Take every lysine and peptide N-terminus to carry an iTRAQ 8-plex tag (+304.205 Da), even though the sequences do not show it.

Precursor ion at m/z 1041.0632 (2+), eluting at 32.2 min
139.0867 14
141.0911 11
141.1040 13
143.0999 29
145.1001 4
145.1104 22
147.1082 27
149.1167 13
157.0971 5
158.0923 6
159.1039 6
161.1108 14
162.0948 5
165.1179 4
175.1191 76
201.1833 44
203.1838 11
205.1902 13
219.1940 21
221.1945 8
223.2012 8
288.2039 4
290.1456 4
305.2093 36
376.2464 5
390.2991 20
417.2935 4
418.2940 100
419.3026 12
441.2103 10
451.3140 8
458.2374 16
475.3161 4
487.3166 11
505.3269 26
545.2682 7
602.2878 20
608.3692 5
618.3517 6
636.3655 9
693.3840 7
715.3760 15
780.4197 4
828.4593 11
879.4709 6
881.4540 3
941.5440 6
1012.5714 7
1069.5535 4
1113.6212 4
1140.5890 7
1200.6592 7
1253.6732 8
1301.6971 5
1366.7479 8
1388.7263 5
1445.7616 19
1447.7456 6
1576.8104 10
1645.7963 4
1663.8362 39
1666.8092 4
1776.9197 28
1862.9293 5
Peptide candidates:
1. ISMGSTSTALLLGSPADR, 99%
Mods: only the fixed ones; Theoretical neutral mass: 2080.1141 Da; Matched intensity: 56%; Backbone bonds with an ion: 16 of 17; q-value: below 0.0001; Neutral mass: 2080.112 Da; Order taken from the database: P15-A16
Assigned peaks: 158.0923 y1-NH3 | 175.1191 y1 | 290.1456 y2 | 390.2991 a1 | 418.2940 b1 | 441.2103 y4-NH3 | 458.2374 y4 | 487.3166 b2-H2O | 505.3269 b2 | 545.2682 y5 | 602.2878 y6 | 608.3692 a3 | 618.3517 b3-H2O | 636.3655 b3 | 693.3840 b4 | 715.3760 y7 | 780.4197 b5 | 828.4593 y8 | 881.4540 b6 | 941.5440 y9 | 1012.5714 y10 | 1069.5535 b8 | 1113.6212 y11 | 1140.5890 b9 | 1200.6592 y12 | 1253.6732 b10 | 1301.6971 y13 | 1366.7479 b11 | 1388.7263 y14 | 1445.7616 y15 | 1576.8104 y16 | 1645.7963 y17-H2O | 1663.8362 y17

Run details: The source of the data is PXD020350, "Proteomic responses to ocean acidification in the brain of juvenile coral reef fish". Derived from Acanthochromis polyacanthus. Conditions of this sample: material: whole brain; time: juvenile, 5 weeks old; extract: protein, tryptic peptides, SCX fractionated; mixed channels: control and elevated CO2 (short-term, long-term, inter-generational) for sensitive and tolerant parental phenotypes. Proteins were cut into peptides with trypsin. The measurements were made on Q Exactive HF.